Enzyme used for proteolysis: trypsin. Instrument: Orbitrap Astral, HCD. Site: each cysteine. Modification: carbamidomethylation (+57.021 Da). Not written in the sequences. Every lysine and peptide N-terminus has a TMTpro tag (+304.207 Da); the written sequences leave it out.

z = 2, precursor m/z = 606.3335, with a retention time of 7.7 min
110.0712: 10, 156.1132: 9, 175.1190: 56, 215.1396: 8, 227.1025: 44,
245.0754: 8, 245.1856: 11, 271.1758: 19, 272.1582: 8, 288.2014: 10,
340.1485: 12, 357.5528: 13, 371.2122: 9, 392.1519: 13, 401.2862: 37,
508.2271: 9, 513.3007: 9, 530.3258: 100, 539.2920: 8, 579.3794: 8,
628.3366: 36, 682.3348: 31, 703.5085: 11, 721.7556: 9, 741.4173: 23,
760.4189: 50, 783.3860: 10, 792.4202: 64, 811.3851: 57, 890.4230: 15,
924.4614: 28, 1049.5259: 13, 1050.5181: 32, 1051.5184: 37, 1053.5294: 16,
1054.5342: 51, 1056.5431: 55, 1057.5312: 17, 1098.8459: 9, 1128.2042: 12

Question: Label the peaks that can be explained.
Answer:
- 175.12: y1 +R
- 288.20: y2 +L
- 401.29: y3 +I
- 530.33: y4 +E
- 792.42: y6 +FD
- 682.33: b3 +N(deam)FD
- 811.39: b4 +E
- 924.46: b5 +I
- 271.18: y2-17
- 513.30: y4-17
- 628.34: y5-17
- 783.39: a4
- 245.08: int. DE

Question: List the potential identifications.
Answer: N(deam)FDEILR
Confidence: very strong

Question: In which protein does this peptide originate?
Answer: Peroxiredoxin-6 (PRDX6, P30041), residues 156 to 162.